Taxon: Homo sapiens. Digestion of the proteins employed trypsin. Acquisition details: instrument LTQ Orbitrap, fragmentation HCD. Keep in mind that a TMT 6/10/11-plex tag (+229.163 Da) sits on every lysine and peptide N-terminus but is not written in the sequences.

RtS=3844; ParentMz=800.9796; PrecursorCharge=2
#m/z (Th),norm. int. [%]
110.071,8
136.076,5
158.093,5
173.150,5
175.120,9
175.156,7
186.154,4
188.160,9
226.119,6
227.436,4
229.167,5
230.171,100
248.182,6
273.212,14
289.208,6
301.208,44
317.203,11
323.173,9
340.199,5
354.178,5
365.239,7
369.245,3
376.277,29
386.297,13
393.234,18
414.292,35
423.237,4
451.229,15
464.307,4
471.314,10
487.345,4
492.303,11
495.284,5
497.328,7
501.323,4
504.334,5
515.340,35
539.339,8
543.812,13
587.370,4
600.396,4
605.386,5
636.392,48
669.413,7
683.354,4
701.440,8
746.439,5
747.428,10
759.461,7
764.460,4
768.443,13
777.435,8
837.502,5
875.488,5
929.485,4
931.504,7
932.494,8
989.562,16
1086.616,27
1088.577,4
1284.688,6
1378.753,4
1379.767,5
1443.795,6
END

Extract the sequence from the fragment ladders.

For the precursor at m/z 800.9796 in charge state 2+, the neutral mass is 1599.945 Da.

y ladder, read from the C-terminal end, beginning with water plus a proton (19.018):
y1 376.277: +357.259 = K(+229.16)
y2 539.339: +163.062 = Y
y3 636.392: +97.053 = P
y 989.562: +353.170 = an open gap
y 1086.616: +97.054 = P
Delta (MH+ - last y): 514.34 = an open gap

The b-ion series, read from the N-terminus, with a start of 1.007 (one proton):
b1 301.208: +300.201 = A with the terminal +229.16
b2 414.292: +113.084 = L/I
b3 515.340: +101.048 = T
b 837.502: +322.162 = an open gap

Joining the ladders at b 837.502 and y 989.562: 225.10 = a gap, perhaps P + Q
Joining the ladders at b 837.502 and y 636.392: 128.07 = Q

Together the steps give ALTP<225.10>QPYK, with each open stretch written as its mass. Read L as L or I.

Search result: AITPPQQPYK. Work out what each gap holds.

225.10: PQ, 225.111 by calculation
Its calculated mass is 1599.939 Da, and the precursor gives 1599.945.

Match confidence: confident, 99%
Peaks accounted for: imm Y = 136.076, int PQ = 226.119, tag ion = 230.171, a1 = 273.212, b1 = 301.208, int PPQ = 323.173, int PQQ = 354.178, y1 = 376.277, a2 = 386.297, b2 = 414.292, int PPQQ = 451.229, a3 = 487.345, y6++ = 495.284, b3-H2O = 497.328, b3 = 515.340, y2 = 539.339, y7++ = 543.812, y3 = 636.392, y4-H2O = 746.439, y4-NH3 = 747.428, b6 = 837.502, y5-NH3 = 875.488, y6 = 989.562, y7 = 1086.616